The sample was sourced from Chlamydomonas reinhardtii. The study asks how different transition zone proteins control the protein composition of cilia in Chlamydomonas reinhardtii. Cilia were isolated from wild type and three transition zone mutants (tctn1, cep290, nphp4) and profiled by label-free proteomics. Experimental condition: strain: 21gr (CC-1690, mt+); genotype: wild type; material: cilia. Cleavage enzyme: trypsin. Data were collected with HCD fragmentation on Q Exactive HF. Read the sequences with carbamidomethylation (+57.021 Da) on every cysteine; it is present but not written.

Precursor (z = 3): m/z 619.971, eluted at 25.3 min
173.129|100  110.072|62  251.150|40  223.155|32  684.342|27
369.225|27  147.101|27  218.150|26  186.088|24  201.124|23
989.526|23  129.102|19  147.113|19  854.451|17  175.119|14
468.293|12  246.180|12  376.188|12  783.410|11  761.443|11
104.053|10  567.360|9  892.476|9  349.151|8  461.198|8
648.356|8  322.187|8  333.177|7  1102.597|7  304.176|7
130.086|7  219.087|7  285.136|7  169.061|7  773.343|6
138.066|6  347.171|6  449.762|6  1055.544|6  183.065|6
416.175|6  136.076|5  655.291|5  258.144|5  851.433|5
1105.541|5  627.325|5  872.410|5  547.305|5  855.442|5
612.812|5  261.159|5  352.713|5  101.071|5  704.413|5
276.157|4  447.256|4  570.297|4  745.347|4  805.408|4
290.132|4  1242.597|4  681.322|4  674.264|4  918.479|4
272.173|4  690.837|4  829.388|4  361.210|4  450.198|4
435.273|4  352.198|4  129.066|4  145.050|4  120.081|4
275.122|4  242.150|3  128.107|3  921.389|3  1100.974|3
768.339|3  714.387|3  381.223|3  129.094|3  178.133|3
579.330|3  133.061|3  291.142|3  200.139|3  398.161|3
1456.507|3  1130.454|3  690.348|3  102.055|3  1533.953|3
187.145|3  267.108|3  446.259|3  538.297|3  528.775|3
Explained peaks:
y1: 147.11
y2: 218.15
y3: 333.18
y4: 446.26
y5: 547.31
y6: 648.36
y10: 1105.54
y11: 1242.60
y12++: 690.35
y14++: 829.39
b2: 201.12
y1-H2O: 129.10
y1-NH3: 130.09
y2-H2O: 200.14
y11-H2O++: 612.81
y12-H2O++: 681.32
a2: 173.13
int. MFH: 416.18
Q immonium: 101.07
M immonium: 104.05
H immonium: 110.07
F immonium: 120.08
Sequences that fit:
1) SIMFHHTNNQTTLDAK, 0.99
Formula: C79H124N24O26S | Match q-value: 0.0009 | Source protein: Ion transport domain-containing protein (CHLRE_02g112200v5, A0A2K3E314) | Organism: Chlamydomonas reinhardtii | Measured neutral mass: 1856.891 Da
Looks chimeric with: HLALSTNNIEK [z=2] - b2 251.15, y2 276.16, b3 322.19, b4 435.27, y7 805.41, b8 851.43, y9 989.53